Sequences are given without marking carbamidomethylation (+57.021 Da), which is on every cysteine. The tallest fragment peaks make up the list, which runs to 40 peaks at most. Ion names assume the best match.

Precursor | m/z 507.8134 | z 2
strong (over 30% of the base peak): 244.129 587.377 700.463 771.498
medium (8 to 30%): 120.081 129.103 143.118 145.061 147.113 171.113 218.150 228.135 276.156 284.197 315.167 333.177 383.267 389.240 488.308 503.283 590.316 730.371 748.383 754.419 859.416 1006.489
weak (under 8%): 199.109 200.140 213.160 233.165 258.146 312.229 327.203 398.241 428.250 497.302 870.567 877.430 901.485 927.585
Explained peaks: y1-H2O at 129.10 | int(VA-CO) at 143.12 | b2 at 145.06 | y1 at 147.11 | int(VA) at 171.11 | int(LV) at 213.16 | int(GVA) at 228.14 | b3 at 244.13 | y2-H2O at 258.15 | y2 at 276.16 | int(VAL) at 284.20 | int(LVV) at 312.23 | b4 at 315.17 | int(VALV) at 383.27 | y3 at 389.24 | b5 at 428.25 | y4 at 488.31 | y5 at 587.38 | y6 at 700.46 | y7 at 771.50 | y8 at 870.57 | y9 at 927.59
Matches:
* SGVALVVLEK 0.99
Modified residues: none | Formula: C46H83N11O14 | Theoretical neutral mass: 1013.6121 Da | Cleavages seen: 9 of 9 | Protein: m7GpppX diphosphatase (LOC113505511, A0A7E5WTA2) | Organism: Trichoplusia ni | Observed mass: 1013.612 Da

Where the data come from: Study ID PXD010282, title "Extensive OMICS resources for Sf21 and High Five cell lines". Organisms in this study: Spodoptera frugiperda and Trichoplusia ni. Proteolytic enzyme: trypsin. Multiply charged fragments may be listed at their singly charged m/z, since the data were charge-deconvoluted.